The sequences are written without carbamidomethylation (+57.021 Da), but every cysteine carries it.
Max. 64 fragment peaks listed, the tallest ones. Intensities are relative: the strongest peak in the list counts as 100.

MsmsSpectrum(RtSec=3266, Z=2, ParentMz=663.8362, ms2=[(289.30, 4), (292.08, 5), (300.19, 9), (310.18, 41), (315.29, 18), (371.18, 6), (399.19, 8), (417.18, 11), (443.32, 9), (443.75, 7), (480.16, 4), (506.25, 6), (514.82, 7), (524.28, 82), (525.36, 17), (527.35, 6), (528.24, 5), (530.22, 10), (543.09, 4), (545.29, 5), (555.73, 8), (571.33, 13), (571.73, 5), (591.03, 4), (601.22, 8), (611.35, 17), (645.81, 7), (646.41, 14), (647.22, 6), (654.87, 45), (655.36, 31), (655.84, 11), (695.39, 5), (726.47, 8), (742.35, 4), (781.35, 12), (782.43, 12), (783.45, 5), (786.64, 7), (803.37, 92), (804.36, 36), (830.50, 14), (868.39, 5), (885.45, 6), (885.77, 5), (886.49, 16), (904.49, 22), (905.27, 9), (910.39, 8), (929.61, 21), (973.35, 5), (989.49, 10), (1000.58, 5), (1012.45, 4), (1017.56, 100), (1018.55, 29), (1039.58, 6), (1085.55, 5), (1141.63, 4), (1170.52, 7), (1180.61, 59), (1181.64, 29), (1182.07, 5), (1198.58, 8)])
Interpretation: RMEIASDTLYK - firm
Modified residues: none
Elemental formula: C57H95N15O19S
Calculated monoisotopic mass: 1325.6649 Da
Bond coverage: 9 of 10
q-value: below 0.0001
Protein match: pyruvate dehydrogenase (acetyl-transferring) (AB1Y20_023430, A0AB34JG81)
Position in protein: 74-84
Order not fixed by the main ion series: S6-D7
Fragment assignments: y2 (310.18), y4 (524.28), y6 (726.47), y8 (910.39), y9 (1039.58), y10 (1170.52), b3 (417.18), b4 (530.22), b5 (601.22), b7 (803.37), b8 (904.49), b9 (1017.56), b10 (1180.61), y4-H2O (506.25), b8-H2O (886.49), b9-NH3 (1000.58), a9 (989.49), precursor-H2O²⁺ (654.87), y4 13C (525.36), b7 13C (804.36), b9 13C (1018.55), b10 13C (1181.64)

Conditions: The sample originates from Prymnesium parvum. Sample conditions: strain: 12B1; material: lyophilized cell pellet; extract: tryptic peptides (urea/SDS lysate). The proteins underwent trypsin digestion. Run on Orbitrap Fusion, fragmented with CID. Fragment masses are of low resolution, good to about 0.5 m/z.